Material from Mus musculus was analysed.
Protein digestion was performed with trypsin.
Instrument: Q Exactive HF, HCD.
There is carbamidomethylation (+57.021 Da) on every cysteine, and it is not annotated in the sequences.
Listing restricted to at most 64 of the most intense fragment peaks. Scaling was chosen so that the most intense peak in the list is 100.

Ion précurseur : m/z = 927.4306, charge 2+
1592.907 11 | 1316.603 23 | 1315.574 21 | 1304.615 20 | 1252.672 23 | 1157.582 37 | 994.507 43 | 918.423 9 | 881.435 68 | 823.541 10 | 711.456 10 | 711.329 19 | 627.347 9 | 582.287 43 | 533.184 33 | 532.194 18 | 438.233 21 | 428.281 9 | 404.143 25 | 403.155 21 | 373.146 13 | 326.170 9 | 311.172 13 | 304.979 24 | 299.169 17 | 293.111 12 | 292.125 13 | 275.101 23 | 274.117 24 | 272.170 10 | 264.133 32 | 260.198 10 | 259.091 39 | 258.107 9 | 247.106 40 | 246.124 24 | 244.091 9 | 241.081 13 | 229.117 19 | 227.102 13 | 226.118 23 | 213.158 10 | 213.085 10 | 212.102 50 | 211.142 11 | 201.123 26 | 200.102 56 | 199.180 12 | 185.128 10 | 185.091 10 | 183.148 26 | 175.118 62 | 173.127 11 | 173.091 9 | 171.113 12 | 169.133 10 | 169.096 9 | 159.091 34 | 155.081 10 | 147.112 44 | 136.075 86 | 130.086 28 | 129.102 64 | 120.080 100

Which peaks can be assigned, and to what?
y1 +K 147.112 | y4 +FGS 438.233 | y6 +GS 582.287 | y7 +E 711.329 | y9 +GL 881.435 | y11 +YI 1157.582 | b2 +QY 292.125 | y1-18 129.102 | y1-17 130.086 | b2-18 274.117 | b2-17 275.101 | b3-17 404.143 | b4-17 533.184 | a2 264.133 | precursor-18(2+) 918.423 | IG internal 171.113 | EE-18 internal 241.081 | EE internal 259.091 | YE internal 293.111 | F immonium 120.080 | Y immonium 136.075

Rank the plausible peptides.
QYEEFYIGLEGSFGSK, 0.99

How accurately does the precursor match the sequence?
By calculation the m/z is 927.4332, which means an error of -2.9 ppm.